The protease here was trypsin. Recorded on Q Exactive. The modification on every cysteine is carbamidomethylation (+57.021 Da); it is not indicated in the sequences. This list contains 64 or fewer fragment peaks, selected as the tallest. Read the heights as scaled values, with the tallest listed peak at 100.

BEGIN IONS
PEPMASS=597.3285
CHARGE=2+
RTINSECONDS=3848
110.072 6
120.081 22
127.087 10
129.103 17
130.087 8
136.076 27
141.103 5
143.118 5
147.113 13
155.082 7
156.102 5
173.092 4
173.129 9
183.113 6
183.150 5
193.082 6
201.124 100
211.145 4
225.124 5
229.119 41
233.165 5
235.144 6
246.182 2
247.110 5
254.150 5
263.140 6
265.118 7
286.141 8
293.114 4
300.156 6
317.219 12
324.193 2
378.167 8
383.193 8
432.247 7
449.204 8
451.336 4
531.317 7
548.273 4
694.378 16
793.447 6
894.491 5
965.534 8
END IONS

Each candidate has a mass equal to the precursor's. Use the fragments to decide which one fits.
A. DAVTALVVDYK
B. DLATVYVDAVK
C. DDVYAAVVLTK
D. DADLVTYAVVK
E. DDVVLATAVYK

B: DLATVYVDAVK.

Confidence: 0.99
Peak labels: 129.103 y(1)-H2O | 130.087 y(1)-NH3 | 136.076 immonium Y | 147.113 y(1) | 155.082 int AT-H2O | 173.092 int AT | 201.124 a(2) | 229.119 b(2) | 235.144 int VY-CO | 246.182 y(2) | 263.140 int VY | 286.141 int VDA | 300.156 b(3) | 317.219 y(3) | 378.167 int YVD | 383.193 b(4)-H2O | 432.247 y(4) | 449.204 int YVDA | 531.317 y(5) | 694.378 y(6) | 793.447 y(7) | 894.491 y(8) | 965.534 y(9)